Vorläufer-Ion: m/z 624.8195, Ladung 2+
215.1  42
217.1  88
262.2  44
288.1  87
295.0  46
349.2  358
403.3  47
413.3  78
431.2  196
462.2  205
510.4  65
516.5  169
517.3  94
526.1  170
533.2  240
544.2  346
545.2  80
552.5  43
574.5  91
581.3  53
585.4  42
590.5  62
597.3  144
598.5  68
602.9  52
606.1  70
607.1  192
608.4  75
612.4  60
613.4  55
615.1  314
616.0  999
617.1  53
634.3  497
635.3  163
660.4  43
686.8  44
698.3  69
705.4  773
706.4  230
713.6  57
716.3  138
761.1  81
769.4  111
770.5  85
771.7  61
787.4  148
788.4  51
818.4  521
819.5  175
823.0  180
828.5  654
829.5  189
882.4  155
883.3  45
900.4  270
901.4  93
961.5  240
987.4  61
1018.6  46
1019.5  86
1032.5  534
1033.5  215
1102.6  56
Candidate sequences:
1. SEAE(me)LATALSDK (prob. 90%)
PTMs: methylation on E4
Mass error: -0.1 ppm
Share of listed intensity explained: 71%
Bonds covered: 11 of 11
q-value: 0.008
From protein: Lamin-B2 (Lmnb2, P21619)
Fragment annotation:
262.2: y2
349.2: y3
462.2: y4
533.2: y5
634.3: y6
705.4: y7
818.4: y8
961.5: y9
1032.5: y10
581.3: y11++
217.1: b2
288.1: b3
431.2: b4
544.2: b5
716.3: b7
787.4: b8
900.4: b9
987.4: b10
1102.6: b11
413.3: b4-H2O
526.1: b5-H2O
597.3: b6-H2O
698.3: b7-H2O
769.4: b8-H2O
882.4: b9-H2O
403.3: a4
616.0: p-H2O++
545.2: b5 isotope
635.3: y6 isotope
706.4: y7 isotope
788.4: b8 isotope
819.5: y8 isotope
883.3: b9-H2O isotope
901.4: b9 isotope
1033.5: y10 isotope

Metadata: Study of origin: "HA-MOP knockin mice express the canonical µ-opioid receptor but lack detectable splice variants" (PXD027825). In terms of species, the sample is from Mus musculus. Conditions of this sample: material: brain HA immunoprecipitate, HA-MOP gel band; genotype: HA-MOP knock-in (HA-tagged Oprm1); treatment: etonitazene; dose: 30 µg/kg i.p; time: 30 min; extract: anti-HA immunoprecipitation, in-gel tryptic digest. Proteins were digested with trypsin. Spectra were acquired by CID fragmentation; the instrument was LTQ Orbitrap Velos. MS2 resolution: low (0.5 m/z tolerance).